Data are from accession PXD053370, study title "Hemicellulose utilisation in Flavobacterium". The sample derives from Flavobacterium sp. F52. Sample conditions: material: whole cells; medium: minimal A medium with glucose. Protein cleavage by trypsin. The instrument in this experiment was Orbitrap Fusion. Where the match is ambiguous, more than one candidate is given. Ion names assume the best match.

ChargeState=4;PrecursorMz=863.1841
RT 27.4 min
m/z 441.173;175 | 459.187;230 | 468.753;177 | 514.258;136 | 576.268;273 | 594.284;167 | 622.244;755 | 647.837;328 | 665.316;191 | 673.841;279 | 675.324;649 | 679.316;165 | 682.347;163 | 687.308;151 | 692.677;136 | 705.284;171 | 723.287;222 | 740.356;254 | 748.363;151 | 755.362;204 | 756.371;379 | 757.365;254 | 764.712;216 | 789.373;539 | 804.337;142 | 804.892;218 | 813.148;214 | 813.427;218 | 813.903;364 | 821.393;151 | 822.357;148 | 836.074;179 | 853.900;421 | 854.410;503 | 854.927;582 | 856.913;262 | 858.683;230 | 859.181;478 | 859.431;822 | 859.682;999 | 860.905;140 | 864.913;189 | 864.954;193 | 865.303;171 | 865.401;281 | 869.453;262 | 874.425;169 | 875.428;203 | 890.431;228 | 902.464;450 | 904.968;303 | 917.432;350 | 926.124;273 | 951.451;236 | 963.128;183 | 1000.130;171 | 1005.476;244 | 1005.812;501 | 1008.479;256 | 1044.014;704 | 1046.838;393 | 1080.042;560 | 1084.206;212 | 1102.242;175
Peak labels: 675.324 y6; 756.371 y13^2; 869.453 y15^2 +II; 904.968 y16^2 +A; 1044.014 y18^2 +DY; 1008.479 y26^3; 813.148 y28^4 +LL; 468.753 b8^2; 682.347 b12^2; 821.393 b14^2 +DY; 856.913 b15^2 +A; 692.677 b18^3 +IIH; 673.841 b12-17^2; 858.683 precursor-18^4
Proposed peptide: SILLHKEDNNQADYAIIHNTLQKDPTNSEK
How sure: very likely
Other contenders: nothing close
Mods: none
Monoisotopic mass: 3448.7223 Da
Bonds covered: 9 of 29
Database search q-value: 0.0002